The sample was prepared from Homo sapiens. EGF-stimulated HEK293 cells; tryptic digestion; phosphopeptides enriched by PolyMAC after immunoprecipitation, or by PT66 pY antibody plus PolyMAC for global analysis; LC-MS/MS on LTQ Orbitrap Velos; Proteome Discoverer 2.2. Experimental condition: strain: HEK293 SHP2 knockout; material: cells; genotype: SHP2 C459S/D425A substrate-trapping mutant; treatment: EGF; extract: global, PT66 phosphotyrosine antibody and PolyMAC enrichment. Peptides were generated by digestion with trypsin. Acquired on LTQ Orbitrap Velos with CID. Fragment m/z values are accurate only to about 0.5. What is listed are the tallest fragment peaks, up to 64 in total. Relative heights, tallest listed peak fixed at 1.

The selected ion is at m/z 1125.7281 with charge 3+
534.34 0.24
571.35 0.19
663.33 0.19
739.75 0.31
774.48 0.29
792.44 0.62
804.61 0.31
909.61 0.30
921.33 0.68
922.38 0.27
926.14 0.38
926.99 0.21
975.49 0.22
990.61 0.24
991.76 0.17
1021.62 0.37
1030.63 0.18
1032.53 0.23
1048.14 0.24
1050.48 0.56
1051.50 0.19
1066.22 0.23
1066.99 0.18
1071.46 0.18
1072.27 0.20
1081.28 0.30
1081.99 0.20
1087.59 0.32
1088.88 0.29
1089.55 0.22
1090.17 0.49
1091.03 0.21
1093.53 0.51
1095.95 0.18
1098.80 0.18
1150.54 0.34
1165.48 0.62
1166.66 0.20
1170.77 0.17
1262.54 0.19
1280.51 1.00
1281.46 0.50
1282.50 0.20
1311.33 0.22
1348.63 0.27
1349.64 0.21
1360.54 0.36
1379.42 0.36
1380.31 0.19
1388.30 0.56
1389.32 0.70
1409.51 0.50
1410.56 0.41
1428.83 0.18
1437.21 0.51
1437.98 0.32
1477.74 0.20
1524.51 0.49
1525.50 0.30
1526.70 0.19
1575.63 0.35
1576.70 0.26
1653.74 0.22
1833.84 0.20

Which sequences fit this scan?
EPEM[Oxidation]PGPREES[Phospho]EEEEDEDDEEEEEEEK
Match confidence: 99%

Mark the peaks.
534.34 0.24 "y4"
571.35 0.19 "?"
663.33 0.19 "y5"
739.75 0.31 "?"
774.48 0.29 "?"
792.44 0.62 "y6"
804.61 0.31 "?"
909.61 0.30 "?"
921.33 0.68 "y7"
922.38 0.27 "y7 iso1"
926.14 0.38 "y22+++ or b15++"
926.99 0.21 "?"
975.49 0.22 "?"
990.61 0.24 "?"
991.76 0.17 "?"
1021.62 0.37 "?"
1030.63 0.18 "?"
1032.53 0.23 "y8-H2O"
1048.14 0.24 "?"
1050.48 0.56 "y8"
1051.50 0.19 "y8 iso1"
1066.22 0.23 "?"
1066.99 0.18 "?"
1071.46 0.18 "?"
1072.27 0.20 "?"
1081.28 0.30 "?"
1081.99 0.20 "?"
1087.59 0.32 "?"
1088.88 0.29 "?"
1089.55 0.22 "?"
1090.17 0.49 "?"
1091.03 0.21 "?"
1093.53 0.51 "p-H3PO4+++"
1095.95 0.18 "?"
1098.80 0.18 "?"
1150.54 0.34 "b10-H2O"
1165.48 0.62 "y9"
1166.66 0.20 "y9 iso1"
1170.77 0.17 "?"
1262.54 0.19 "y10-H2O or y20-H3PO4++"
1280.51 1.00 "y10"
1281.46 0.50 "y10 iso1"
1282.50 0.20 "?"
1311.33 0.22 "y20++ or y21-H3PO4++"
1348.63 0.27 "?"
1349.64 0.21 "?"
1360.54 0.36 "?"
1379.42 0.36 "?"
1380.31 0.19 "?"
1388.30 0.56 "y23-H3PO4++ or y22++"
1389.32 0.70 "?"
1409.51 0.50 "y11"
1410.56 0.41 "y11 iso1"
1428.83 0.18 "?"
1437.21 0.51 "y23++ or b24-H3PO4++"
1437.98 0.32 "?"
1477.74 0.20 "?"
1524.51 0.49 "y12"
1525.50 0.30 "y12 iso1"
1526.70 0.19 "?"
1575.63 0.35 "?"
1576.70 0.26 "?"
1653.74 0.22 "y13"
1833.84 0.20 "?"

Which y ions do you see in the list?
y4, y5, y6, y7, y8, y9, y10, y11, y12 and y13.

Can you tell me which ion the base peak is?
Peak m/z 1280.51 -> y10: the last 10 residues (DDEEEEEEEK), charge 1+.